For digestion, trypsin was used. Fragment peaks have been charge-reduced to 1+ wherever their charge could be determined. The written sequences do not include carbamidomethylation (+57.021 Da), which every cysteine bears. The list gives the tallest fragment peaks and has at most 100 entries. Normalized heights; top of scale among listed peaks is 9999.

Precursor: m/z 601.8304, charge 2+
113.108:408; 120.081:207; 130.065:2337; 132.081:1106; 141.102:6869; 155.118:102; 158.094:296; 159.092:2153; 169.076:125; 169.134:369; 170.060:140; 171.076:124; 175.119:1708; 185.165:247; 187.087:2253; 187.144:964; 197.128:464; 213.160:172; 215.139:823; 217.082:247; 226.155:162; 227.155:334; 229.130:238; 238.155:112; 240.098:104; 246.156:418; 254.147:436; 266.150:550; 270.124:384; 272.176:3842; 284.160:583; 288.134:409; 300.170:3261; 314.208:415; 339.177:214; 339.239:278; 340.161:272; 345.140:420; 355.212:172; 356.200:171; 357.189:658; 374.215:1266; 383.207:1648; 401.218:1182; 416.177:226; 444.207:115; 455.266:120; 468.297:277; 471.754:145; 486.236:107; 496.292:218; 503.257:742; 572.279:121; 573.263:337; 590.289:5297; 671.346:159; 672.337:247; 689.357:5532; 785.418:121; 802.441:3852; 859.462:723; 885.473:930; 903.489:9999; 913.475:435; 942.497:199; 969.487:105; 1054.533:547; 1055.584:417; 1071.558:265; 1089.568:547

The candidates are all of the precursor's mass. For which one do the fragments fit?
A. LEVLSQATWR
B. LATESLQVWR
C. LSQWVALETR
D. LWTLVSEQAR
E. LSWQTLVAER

It is D, LWTLVSEQAR. In terms of matched b and y ions, the counts are 2 for A, 2 for B, 2 for C, 11 for D and 2 for E.

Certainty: firm
Peak labels: 158.094 = y1-NH3, 159.092 = W immonium, 175.119 = y1, 185.165 = int. LV-CO, 187.144 = int. TL-CO, 197.128 = int. TL-H2O, 213.160 = int. LV, 215.139 = int. TL, 217.082 = int. SE, 229.130 = y2-NH3, 246.156 = y2, 270.124 = int. WT-H2O, 272.176 = a2, 288.134 = int. WT, 300.170 = b2, 314.208 = int. TLV, 345.140 = int. SEQ, 357.189 = y3-NH3, 374.215 = y3, 383.207 = b3-H2O, 401.218 = b3, 416.177 = int. SEQA, 444.207 = int. VSEQ, 486.236 = y4-NH3, 496.292 = b4-H2O, 503.257 = y4, 572.279 = y5-H2O, 573.263 = y5-NH3, 590.289 = y5, 671.346 = y6-H2O, 672.337 = y6-NH3, 689.357 = y6, 785.418 = y7-NH3, 802.441 = y7, 885.473 = y8-H2O, 903.489 = y8, 1071.558 = y9-H2O, 1089.568 = y9